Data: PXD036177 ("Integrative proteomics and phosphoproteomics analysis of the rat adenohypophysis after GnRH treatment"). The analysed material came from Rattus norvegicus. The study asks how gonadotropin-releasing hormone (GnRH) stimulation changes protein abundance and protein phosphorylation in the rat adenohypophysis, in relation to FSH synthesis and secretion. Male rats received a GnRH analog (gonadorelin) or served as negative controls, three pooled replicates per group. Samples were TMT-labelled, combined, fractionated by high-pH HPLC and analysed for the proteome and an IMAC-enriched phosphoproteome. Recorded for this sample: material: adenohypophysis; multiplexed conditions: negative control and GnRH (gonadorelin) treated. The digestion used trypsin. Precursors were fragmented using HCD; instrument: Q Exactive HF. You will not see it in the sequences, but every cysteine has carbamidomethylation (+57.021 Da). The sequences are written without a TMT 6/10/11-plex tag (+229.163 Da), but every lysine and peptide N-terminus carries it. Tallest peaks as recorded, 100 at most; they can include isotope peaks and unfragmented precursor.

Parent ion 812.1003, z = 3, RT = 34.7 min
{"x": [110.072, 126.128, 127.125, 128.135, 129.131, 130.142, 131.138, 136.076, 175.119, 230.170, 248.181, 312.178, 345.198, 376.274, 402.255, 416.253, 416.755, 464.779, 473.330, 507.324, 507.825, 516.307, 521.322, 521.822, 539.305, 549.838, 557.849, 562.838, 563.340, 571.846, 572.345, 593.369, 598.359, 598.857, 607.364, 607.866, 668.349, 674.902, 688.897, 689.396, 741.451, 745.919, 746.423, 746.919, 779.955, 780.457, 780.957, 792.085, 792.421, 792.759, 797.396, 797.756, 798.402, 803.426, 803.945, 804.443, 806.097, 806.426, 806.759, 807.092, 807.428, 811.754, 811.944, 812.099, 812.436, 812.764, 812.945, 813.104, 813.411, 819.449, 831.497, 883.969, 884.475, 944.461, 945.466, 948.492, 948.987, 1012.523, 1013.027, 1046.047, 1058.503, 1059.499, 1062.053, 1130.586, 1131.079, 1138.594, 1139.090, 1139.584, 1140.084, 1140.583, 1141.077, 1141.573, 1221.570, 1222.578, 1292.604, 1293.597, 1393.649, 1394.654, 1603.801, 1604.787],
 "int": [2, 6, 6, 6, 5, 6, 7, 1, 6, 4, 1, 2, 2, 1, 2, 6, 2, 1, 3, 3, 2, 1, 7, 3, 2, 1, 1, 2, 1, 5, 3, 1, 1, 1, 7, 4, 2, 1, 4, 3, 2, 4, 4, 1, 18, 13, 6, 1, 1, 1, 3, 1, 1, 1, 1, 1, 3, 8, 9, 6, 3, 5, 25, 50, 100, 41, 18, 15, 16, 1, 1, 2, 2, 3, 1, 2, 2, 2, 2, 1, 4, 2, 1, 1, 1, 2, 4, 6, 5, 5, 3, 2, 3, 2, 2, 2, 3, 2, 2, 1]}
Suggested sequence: DKEPLTAYNFEEQVHR, probability 0.99
Modified residues: only the fixed ones
Matched intensity: 72%
Backbone bonds with an ion: 14 of 15
Precursor neutral mass: 2433.279 Da
Annotation:
110.072	imm. H
126.128	reporter
127.125	reporter
128.135	reporter
129.131	reporter
130.142	reporter
131.138	reporter
136.076	imm. Y
175.119	y1+
230.170	whole tag
312.178	y2+
345.198	b1+
416.253	b3++
416.755	b3++ iso1
464.779	b4++
521.322	b5++
521.822	b5++ iso1
539.305	y4+
562.838	b6-H2O++
563.340	b6-H2O++ iso1
571.846	b6++
572.345	b6++ iso1
598.359	b7-H2O++
598.857	b7-H2O++ iso1
607.364	b7++
607.866	b7++ iso1
668.349	y5+
688.897	b8++
689.396	b8++ iso1
745.919	b9++
746.423	b9++ iso1
746.919	b9++ iso2
797.396	y6+
798.402	y6+ iso1
806.097	precursor-H2O+++
806.426	precursor-NH3+++
806.759	precursor-NH3+++ iso1
807.092	precursor-NH3+++ iso2
807.428	precursor-NH3+++ iso3
812.099	precursor+++
812.436	precursor+++ iso1
812.764	precursor+++ iso2
813.104	precursor+++ iso3
819.449	b10++
831.497	b3+
883.969	b11++
884.475	b11++ iso1
944.461	y7+
945.466	y7+ iso1
948.492	b12++
948.987	b12++ iso1
1012.523	b13++
1013.027	b13++ iso1
1058.503	y8+
1059.499	y8+ iso1
1062.053	b14++
1130.586	b15++
1131.079	b15++ iso1
1221.570	y9+
1222.578	y9+ iso1
1292.604	y10+
1293.597	y10+ iso1
1393.649	y11+
1394.654	y11+ iso1
1603.801	y13+